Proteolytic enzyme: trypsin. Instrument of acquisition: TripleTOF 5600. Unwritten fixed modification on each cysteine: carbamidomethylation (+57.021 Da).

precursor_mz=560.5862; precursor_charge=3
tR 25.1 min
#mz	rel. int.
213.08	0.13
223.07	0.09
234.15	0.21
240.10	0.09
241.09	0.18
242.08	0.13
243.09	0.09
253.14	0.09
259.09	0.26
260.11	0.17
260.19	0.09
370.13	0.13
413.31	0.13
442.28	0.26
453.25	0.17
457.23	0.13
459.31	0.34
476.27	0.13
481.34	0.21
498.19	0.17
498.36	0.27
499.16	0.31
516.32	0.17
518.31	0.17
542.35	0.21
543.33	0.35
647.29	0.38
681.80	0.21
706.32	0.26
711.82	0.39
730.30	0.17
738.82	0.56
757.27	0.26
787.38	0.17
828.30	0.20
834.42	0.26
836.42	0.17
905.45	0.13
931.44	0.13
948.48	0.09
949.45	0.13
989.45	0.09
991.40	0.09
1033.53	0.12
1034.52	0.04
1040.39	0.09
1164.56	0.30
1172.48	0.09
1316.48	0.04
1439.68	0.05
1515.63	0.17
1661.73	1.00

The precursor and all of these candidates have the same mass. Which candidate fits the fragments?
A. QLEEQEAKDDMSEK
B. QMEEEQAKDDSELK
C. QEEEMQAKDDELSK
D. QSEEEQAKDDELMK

C. Count of matched b and y ions: 0 for A, 6 for B, 9 for C and 1 for D.

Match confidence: almost certain
Peaks accounted for: {"234.15": "y2", "240.10": "b2-H2O", "476.27": "y4", "498.19": "b4-H2O", "499.16": "b4-NH3", "647.29": "y11++", "706.32": "y6", "711.82": "y12++", "757.27": "b6-H2O", "834.42": "y7", "905.45": "y8", "1033.53": "y9", "1164.56": "y10", "1316.48": "b11-NH3", "1515.63": "b13-H2O"}